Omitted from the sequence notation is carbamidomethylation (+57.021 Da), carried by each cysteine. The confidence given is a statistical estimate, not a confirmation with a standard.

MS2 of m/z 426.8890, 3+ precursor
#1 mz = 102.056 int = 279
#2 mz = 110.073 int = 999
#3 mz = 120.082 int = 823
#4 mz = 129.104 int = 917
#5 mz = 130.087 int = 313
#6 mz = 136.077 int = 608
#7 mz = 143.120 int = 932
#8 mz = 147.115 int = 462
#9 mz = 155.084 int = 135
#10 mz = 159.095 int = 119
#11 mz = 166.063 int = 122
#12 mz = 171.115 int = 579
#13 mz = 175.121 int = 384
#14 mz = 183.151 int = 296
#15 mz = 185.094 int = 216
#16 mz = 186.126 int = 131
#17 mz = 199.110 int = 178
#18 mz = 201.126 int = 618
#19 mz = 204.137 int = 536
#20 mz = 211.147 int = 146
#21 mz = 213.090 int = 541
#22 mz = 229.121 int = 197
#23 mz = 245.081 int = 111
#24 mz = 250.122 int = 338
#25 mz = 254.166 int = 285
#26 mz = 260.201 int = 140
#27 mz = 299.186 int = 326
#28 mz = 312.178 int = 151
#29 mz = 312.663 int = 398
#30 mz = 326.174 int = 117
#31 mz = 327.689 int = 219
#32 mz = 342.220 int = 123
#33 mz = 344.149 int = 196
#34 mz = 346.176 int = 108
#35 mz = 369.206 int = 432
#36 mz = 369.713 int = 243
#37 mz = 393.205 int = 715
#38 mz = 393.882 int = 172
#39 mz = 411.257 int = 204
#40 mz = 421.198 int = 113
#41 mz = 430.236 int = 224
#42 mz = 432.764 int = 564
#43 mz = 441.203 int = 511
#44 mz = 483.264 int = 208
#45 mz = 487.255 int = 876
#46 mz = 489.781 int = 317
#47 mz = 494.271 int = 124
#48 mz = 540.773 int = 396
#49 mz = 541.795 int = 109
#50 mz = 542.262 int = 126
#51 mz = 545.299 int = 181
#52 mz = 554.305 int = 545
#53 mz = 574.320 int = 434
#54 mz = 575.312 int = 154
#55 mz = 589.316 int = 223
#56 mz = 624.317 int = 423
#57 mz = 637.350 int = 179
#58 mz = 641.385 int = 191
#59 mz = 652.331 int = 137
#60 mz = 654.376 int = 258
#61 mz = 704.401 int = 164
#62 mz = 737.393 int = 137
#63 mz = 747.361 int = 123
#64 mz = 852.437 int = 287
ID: TPDIDIHGPEGK
Confidence in the match: 99%
Alternatives: -
Mods: none
Elemental formula: C55H87N15O20
Calculated mass: 1277.6252 Da
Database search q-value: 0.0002
Organism: Homo sapiens
Peak identities: 102.056 E immonium; 110.073 H immonium; 129.104 y1-H2O; 130.087 y1-NH3; 147.115 y1; 171.115 a2; 186.126 y2-H2O; 199.110 b2; 204.137 y2; 312.663 y6++; 326.174 int PDI; 344.149 int DID; 369.206 y7++; 393.205 y11+++; 430.236 y4; 441.203 int PDID; 483.264 y9++; 487.255 y5; 540.773 y10++; 624.317 y6; 737.393 y7; 852.437 y8

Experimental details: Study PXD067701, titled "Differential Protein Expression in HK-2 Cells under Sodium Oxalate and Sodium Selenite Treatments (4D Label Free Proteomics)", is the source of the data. The sample material stems from Homo sapiens. Recorded for this sample: strain: HK-2; material: cells; treatment: sodium oxalate. Proteins were proteolysed with trypsin. The measurements used Q Exactive as the mass spectrometer and HCD for fragmentation.